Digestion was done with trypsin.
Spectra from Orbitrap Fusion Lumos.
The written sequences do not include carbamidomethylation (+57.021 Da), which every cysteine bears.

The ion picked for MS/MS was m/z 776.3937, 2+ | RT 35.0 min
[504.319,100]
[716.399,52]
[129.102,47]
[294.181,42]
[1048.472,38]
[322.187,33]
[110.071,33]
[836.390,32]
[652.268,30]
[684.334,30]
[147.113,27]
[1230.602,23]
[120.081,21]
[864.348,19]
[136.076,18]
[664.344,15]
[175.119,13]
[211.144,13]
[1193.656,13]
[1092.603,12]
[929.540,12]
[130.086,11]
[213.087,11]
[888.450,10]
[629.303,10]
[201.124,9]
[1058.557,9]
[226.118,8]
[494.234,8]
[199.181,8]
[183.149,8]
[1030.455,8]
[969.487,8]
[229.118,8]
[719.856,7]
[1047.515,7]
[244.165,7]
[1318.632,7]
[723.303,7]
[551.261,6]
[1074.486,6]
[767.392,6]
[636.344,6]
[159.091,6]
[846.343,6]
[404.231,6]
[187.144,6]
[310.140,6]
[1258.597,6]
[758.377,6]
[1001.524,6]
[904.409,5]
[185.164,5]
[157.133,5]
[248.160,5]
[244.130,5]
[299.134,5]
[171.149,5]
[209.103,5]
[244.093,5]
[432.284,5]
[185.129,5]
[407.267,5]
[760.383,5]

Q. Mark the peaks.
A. 147.113: y1, 294.181: y2, 407.267: y3, 504.319: y4, 716.399: y6, 888.450: y8, 1001.524: y9, 1058.557: y10, 1230.602: y12, 684.334: y13(2+), 719.856: y14(2+), 185.129: b2, 322.187: b3, 494.234: b5, 551.261: b6, 664.344: b7, 836.390: b9, 1048.472: b11, 1258.597: b13, 129.102: y1-18, 130.086: y1-17, 1030.455: b11-18, 157.133: a2, 636.344: a7, 767.392: p-18(2+), 183.149: int(PL-28), 209.103: int(AH), 211.144: int(PL), 213.087: int(DP), 310.140: int(PDP), 110.071: Imm-H, 120.081: Imm-F

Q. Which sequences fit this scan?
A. LAHGDGLGDPDPLFK [high, 99%]